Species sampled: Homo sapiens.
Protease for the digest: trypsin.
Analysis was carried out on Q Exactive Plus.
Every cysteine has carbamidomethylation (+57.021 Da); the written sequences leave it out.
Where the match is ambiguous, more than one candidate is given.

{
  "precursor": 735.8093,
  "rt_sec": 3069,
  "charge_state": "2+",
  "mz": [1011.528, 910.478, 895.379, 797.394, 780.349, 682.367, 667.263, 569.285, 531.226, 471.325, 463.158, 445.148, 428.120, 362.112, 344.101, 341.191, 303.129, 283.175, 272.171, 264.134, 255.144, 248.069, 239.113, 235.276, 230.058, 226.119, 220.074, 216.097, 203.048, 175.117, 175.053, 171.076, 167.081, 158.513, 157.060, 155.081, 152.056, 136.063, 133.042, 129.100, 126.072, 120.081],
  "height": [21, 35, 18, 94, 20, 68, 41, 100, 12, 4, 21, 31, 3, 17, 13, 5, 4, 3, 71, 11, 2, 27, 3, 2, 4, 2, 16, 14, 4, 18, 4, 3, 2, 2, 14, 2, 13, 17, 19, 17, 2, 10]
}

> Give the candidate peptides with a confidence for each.
1) CSNTIDLPMS[+79.9663]PR, probability 99%

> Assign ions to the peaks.
133.042  a1
175.117  y1
216.097  int. NT
220.074  a2
230.058  b2-H2O
248.069  b2
255.144  y2-NH3
272.171  y2
303.129  int. SNT
341.191  y3-H3PO4
344.101  b3-H2O
362.112  b3
445.148  b4-H2O
463.158  b4
569.285  y5-H3PO4
667.263  y5
682.367  y6-H3PO4
780.349  y6
797.394  y7-H3PO4
895.379  y7
910.478  y8-H3PO4
1011.528  y9-H3PO4

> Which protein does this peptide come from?
Signal transducer and activator of transcription 3 (STAT3, P40763), residues 718 to 729.

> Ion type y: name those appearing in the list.
y1, y2, y5, y6 and y7.

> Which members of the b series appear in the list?
b2, b3 and b4.

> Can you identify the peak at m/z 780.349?
m/z 780.349 is y6: the last 6 residues (LPMSPR), charge 1+.